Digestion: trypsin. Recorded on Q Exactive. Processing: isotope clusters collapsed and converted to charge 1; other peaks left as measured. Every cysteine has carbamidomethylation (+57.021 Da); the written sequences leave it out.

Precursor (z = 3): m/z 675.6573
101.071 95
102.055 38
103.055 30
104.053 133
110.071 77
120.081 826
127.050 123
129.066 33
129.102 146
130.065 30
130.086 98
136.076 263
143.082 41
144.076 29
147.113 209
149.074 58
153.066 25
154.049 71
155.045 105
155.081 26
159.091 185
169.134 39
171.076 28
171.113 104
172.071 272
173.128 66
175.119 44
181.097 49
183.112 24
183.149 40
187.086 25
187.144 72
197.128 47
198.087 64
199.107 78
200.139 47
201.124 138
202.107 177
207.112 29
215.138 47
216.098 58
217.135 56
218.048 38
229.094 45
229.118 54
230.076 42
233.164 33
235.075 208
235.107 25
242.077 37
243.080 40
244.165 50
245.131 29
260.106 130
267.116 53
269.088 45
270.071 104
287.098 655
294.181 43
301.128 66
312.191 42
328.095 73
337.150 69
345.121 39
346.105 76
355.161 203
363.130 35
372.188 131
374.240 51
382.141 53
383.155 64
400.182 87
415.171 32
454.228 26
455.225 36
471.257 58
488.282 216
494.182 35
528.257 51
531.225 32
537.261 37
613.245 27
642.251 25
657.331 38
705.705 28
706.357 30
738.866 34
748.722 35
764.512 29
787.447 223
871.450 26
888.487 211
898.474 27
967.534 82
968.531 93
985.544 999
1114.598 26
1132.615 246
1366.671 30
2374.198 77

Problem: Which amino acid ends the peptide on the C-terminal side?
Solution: It is lysine (K).

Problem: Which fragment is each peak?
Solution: 147.113 (y1) | 374.240 (y3) | 488.282 (y4) | 787.447 (y6) | 888.487 (y7) | 985.544 (y8) | 1132.615 (y9) | 1366.671 (y11) | 172.071 (b2) | 287.098 (b3) | 400.182 (b4) | 531.225 (b5) | 129.102 (y1-H2O) | 130.086 (y1-NH3) | 471.257 (y4-NH3) | 657.331 (y5-NH3) | 967.534 (y8-H2O) | 1114.598 (y9-H2O) | 738.866 (y12-H2O^2) | 155.045 (b2-NH3) | 269.088 (b3-H2O) | 270.071 (b3-NH3) | 383.155 (b4-NH3) | 642.251 (b6-NH3) | 144.076 (a2) | 372.188 (a4) | 171.113 (int(PT-CO)) | 181.097 (int(PT-H2O)) | 187.144 (int(TL-CO)) | 197.128 (int(TL-H2O)) | 198.087 (int(QS-H2O)) | 199.107 (int(PT)) | 201.124 (int(DI-CO)) | 215.138 (int(TL)) | 216.098 (int(QS)) | 217.135 (int(IM-CO)) | 229.094 (int(NN)) | 229.118 (int(DI)) | 230.076 (int(ND)) | 235.075 (int(SM[Oxidation])) | 245.131 (int(IM)) | 260.106 (int(MQ)) | 294.181 (int(PTL-H2O)) | 301.128 (int(WN)) | 312.191 (int(PTL)) | 345.121 (int(QSM[Oxidation]-H2O)) | 363.130 (int(QSM[Oxidation])) | 382.141 (int(SM[Oxidation]F)) | 415.171 (int(WNN)) | 528.257 (int(LWNN)) | 101.071 (immonium Q) | 104.053 (immonium M) | 120.081 (immonium F) | 159.091 (immonium W) | 968.531 (y8-H2O M+1)

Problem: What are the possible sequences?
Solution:
  GNDIMQSM[Oxidation]FPTLWNNIK [98%]